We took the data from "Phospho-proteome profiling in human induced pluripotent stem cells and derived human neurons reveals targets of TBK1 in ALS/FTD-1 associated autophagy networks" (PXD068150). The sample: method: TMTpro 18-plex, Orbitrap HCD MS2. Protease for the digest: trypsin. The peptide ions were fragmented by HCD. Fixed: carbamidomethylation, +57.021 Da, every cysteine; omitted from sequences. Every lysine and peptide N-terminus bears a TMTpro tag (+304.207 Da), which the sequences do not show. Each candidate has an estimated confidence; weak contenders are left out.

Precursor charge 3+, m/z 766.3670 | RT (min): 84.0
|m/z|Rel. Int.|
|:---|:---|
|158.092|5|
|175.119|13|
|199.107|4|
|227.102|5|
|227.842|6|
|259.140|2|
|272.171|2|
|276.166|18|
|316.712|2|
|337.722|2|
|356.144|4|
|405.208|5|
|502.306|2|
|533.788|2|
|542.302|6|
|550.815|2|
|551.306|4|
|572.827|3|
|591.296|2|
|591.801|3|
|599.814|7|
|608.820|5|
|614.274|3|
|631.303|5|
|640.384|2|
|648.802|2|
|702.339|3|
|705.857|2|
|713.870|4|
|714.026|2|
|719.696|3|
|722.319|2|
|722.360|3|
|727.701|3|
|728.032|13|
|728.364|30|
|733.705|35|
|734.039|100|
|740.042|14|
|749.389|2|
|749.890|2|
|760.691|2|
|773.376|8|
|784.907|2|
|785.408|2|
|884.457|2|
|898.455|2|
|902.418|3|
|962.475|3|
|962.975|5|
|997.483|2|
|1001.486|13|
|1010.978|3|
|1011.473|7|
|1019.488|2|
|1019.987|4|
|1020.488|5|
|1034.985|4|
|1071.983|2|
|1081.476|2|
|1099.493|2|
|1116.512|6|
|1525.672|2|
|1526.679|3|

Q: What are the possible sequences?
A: GRRPS(ph)QDDVEAAPEETR, 99%

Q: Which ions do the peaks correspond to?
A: 158.092: y1-17 | 175.119: y1 | 259.140: y2-17 | 276.166: y2 | 337.722: b3(2+) | 356.144: internal PEE | 405.208: y3 | 542.302: b7-98(2+) | 599.814: b8-98(2+) | 614.274: y5-17 | 631.303: y5 | 648.802: b8(2+) | 702.339: y6 | 713.870: b10-98(2+) | 733.705: precursor-98(3+) | 749.389: b11-98(2+) | 749.890: b11-98(2+)+i | 760.691: precursor-17(3+) | 773.376: y7 | 784.907: b12-98(2+) | 785.408: b12-98(2+)+i | 902.418: y8 | 962.475: b15-98(2+) | 962.975: b15-98(2+)+i | 1001.486: y9 | 1099.493: y10-17 | 1116.512: y10 | 1525.672: y14-98 | 1526.679: y14-98+i

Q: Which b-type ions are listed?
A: b3 and b8.